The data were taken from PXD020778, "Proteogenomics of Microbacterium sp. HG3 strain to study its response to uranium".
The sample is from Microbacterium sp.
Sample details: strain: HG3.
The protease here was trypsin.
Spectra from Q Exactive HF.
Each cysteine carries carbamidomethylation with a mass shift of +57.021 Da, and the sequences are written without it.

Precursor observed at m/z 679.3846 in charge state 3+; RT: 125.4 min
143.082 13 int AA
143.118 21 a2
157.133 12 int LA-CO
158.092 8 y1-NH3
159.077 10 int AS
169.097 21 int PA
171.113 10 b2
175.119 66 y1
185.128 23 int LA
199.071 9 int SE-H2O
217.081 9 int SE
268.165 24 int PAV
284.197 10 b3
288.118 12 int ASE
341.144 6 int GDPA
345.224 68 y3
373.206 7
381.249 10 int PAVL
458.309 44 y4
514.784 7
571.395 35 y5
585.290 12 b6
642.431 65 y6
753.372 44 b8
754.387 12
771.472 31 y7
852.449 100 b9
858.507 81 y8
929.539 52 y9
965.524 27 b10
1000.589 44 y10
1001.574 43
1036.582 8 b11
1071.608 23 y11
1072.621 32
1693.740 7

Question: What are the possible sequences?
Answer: LGIEGDPAVLAAASEALIGIR
P(correct): 99%
Other possibilities: none found

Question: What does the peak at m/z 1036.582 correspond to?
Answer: Peak at m/z 1036.582, assigned b11: the first 11 residues (LGIEGDPAVLA), charge 1+.

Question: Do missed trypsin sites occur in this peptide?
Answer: None present.

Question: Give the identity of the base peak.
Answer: The peak at m/z 852.449 is b9: the first 9 residues (LGIEGDPAV), charge 1+.